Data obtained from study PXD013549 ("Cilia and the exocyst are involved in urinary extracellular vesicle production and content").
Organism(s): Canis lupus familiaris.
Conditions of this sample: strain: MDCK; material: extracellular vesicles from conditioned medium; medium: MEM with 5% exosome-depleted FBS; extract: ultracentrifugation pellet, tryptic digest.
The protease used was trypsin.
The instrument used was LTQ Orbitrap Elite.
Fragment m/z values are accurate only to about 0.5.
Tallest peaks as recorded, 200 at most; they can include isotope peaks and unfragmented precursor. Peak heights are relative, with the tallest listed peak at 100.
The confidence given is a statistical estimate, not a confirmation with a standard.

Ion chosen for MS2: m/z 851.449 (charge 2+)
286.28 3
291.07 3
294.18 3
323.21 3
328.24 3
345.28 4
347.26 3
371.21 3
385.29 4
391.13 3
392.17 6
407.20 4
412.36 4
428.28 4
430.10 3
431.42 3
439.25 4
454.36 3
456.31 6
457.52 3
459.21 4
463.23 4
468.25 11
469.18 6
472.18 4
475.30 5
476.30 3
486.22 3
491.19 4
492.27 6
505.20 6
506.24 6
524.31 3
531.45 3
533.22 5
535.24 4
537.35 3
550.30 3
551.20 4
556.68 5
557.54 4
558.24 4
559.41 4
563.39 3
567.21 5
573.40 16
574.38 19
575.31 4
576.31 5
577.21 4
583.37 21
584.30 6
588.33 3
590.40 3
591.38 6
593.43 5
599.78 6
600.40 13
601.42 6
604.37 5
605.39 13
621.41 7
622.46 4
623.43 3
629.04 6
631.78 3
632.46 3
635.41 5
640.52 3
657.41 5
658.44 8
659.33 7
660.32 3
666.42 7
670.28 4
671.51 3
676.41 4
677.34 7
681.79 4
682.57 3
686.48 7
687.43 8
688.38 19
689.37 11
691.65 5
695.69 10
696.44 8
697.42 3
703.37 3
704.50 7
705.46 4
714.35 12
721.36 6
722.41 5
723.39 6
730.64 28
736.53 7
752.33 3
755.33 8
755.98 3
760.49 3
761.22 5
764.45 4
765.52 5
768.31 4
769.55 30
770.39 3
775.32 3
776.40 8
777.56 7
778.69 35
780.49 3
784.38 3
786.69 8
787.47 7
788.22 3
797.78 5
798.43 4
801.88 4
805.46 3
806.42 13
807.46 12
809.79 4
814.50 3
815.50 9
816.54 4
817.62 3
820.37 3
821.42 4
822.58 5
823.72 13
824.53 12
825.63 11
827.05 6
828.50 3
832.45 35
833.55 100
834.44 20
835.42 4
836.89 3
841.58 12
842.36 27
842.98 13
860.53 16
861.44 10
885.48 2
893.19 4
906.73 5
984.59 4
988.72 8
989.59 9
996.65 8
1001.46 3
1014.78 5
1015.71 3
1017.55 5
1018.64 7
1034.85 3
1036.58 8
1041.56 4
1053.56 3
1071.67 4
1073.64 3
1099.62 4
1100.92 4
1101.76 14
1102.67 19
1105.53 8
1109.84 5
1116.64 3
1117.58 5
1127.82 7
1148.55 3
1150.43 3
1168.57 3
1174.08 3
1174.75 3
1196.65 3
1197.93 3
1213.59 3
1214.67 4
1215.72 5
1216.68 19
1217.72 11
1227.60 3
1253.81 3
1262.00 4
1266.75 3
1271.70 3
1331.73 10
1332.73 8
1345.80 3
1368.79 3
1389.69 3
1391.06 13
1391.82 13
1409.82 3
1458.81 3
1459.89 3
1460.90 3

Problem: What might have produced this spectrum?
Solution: ELKDDLKGDLSGHFK
Assignment confidence: confident, 99%

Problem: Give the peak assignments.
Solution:
ion	m/z
b14(2+)	778.69
y13(2+)	730.64
b5-H2O	583.37
y6	688.38
y11	1216.68
a5	573.40
y8	860.53
y10	1101.76
b13-NH3	1391.82
b6	714.35
b4-H2O	468.25
y11 isotope	1217.72
y12	1331.73
y8 isotope	861.44
b9-H2O	996.65
y9	988.72
b6-H2O	696.44
y12 isotope	1332.73
b11	1214.67
y2	294.18
b12	1271.70
b3	371.21
b11-H2O	1196.65

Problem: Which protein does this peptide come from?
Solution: Annexin (ANXA3, A0A8C0NQP9), residues 139 to 153.